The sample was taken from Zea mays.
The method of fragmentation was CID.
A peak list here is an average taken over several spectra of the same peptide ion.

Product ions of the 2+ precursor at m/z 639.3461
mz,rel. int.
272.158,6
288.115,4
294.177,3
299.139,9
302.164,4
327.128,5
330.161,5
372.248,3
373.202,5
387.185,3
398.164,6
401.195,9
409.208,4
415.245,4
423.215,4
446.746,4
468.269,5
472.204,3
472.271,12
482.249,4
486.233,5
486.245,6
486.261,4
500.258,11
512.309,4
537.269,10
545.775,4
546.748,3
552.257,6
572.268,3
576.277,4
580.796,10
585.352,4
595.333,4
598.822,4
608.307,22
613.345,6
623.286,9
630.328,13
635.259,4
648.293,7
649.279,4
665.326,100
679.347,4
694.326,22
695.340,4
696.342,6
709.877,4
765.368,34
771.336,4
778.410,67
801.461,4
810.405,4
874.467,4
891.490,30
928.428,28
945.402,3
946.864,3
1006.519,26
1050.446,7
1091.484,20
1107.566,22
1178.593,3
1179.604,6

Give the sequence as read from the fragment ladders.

The precursor at m/z 639.3461 with charge 2+ has a neutral mass of 1276.678 Da.

y ladder from the C-terminus, baseline water + proton = 19.018:
y(n) 409.208: +390.190 = an unread stretch
y(n) 537.269: +128.061 = Q
y(n) 608.307: +71.038 = A
y(n) 665.326: +57.019 = G
y(n) 778.410: +113.084 = L/I
y(n) 891.490: +113.080 = L/I
y(n) 1006.519: +115.029 = D
y(n) 1107.566: +101.047 = T
y(n) 1178.593: +71.027 = A
Last y ion to MH+: 99.09 = V

From the N-terminus, the b series, with one proton (1.007) as its origin:
b(n) 272.158: +271.151 = an unread stretch
b(n) 387.185: +115.027 = D
b(n) 500.258: +113.073 = L/I
b(n) 613.345: +113.087 = L/I

Sequence with mass gaps: VATDLLGAQ[390.190]. Each L may be isoleucine.

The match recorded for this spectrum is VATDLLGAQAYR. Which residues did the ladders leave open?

390.190 = AYR (calculated 390.202)
The peptide's calculated mass is 1276.678 Da.

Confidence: secure, 99%
Fragment matches: [(272.158, "b3"), (288.115, "internal ATD"), (330.161, "internal TDL"), (387.185, "b4"), (401.195, "internal ATDL"), (409.208, "y3"), (472.271, "a5"), (482.249, "b5-H2O"), (500.258, "b5"), (537.269, "y4"), (545.775, "y10-NH3++"), (580.796, "y11-H2O++"), (585.352, "a6"), (595.333, "b6-H2O"), (608.307, "y5"), (613.345, "b6"), (630.328, "p-H2O++"), (648.293, "y6-NH3"), (665.326, "y6"), (778.410, "y7"), (874.467, "y8-NH3"), (891.490, "y8"), (1006.519, "y9"), (1107.566, "y10"), (1178.593, "y11")]